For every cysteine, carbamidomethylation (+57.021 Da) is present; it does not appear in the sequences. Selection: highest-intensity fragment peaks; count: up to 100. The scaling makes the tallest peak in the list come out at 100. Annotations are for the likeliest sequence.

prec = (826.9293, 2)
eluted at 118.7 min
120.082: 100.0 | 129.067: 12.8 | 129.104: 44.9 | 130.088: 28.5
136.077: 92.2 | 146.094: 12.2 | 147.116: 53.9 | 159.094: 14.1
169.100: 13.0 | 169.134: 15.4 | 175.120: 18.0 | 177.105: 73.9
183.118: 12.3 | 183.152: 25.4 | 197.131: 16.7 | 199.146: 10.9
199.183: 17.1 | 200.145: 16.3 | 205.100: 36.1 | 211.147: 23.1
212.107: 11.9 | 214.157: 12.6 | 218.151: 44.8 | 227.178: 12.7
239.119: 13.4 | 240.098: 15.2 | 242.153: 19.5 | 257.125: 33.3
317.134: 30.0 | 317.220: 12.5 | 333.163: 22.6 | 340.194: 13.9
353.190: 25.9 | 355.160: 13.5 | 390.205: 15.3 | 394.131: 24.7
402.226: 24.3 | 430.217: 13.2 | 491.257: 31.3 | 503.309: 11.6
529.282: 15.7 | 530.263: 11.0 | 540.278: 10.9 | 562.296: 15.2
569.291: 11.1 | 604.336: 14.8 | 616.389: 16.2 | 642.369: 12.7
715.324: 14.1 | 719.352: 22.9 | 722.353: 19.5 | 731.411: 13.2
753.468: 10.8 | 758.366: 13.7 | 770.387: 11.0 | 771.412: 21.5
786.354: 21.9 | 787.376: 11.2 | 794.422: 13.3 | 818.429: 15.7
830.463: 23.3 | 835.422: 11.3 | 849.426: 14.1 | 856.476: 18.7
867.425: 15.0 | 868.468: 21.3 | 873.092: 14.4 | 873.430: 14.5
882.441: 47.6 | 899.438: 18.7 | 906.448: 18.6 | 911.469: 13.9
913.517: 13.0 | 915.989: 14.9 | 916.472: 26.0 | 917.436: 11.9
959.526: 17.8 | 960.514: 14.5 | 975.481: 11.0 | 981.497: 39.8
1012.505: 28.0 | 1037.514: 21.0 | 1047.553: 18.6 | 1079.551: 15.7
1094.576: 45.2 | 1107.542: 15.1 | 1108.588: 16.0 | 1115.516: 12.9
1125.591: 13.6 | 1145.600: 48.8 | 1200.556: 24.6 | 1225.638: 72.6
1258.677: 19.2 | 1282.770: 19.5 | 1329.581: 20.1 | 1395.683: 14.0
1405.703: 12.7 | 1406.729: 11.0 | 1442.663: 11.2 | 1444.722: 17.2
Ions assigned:
ion	m/z
y1-H2O	129.104
y1-NH3	130.088
imm(Y)	136.077
y1	147.116
a2	183.152
b2	211.147
y2	218.151
y4	491.257
y5	562.296
y13^2	770.387
y7	835.422
y8	906.448
y9	1037.514
y10	1200.556
y11	1329.581
y12	1442.663
Candidates:
1) LPLEYMAICALCAK 99%
Mods: only the fixed ones
Molecular formula: C73H121N17O20S3
Calculated mass: 1651.8136 Da
Precursor error: +18.4 ppm
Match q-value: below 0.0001
From protein: Sister chromatid cohesion protein PDS5 homolog B (PDS5B, Q9NTI5)
Protein's organism: Homo sapiens

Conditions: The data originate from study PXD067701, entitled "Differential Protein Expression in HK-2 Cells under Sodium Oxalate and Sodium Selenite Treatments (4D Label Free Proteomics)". The sample analysed here came from Homo sapiens. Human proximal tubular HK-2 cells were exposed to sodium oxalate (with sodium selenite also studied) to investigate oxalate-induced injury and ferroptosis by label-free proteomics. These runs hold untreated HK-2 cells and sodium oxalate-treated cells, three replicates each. Sample conditions: strain: HK-2; material: cells; treatment: sodium oxalate. Cleaved with trypsin. The fragmentation method was HCD, and the measurements were made on Q Exactive.